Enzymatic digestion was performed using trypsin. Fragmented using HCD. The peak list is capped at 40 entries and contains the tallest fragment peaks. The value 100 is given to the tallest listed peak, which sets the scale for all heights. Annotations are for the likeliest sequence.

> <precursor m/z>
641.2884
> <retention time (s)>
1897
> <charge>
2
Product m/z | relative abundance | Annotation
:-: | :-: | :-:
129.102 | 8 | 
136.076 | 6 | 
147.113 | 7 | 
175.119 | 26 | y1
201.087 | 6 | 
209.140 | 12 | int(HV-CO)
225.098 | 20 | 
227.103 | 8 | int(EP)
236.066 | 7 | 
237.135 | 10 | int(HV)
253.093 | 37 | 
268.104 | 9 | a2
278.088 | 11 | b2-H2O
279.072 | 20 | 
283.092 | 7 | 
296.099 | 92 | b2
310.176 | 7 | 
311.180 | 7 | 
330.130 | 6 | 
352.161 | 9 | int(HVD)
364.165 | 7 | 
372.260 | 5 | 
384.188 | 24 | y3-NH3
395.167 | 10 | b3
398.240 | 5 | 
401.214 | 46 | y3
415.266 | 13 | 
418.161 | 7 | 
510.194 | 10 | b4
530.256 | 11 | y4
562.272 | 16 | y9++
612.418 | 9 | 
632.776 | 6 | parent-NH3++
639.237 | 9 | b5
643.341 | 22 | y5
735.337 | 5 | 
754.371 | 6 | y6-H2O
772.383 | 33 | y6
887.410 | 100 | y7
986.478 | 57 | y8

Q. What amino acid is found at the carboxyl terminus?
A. Arginine (R)

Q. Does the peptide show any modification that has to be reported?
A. Yes, it has carbamylation on the N-terminus.

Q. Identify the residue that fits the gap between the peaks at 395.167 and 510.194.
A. A difference of 115.027 is observed; it matches aspartate (D), residue mass 115.027.

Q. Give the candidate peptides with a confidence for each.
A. [Carbamyl]-DHVDELEPER 0.99

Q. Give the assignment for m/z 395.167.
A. Identity of m/z 395.167: b3 - the first 3 residues (DHV), charge 1+.

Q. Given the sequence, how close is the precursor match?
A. The m/z should be 641.2889 in theory, so the error is -0.8 ppm.

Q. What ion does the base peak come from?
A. The annotation at m/z 887.410 is y7, which stands for the last 7 residues (DELEPER), charge 1+.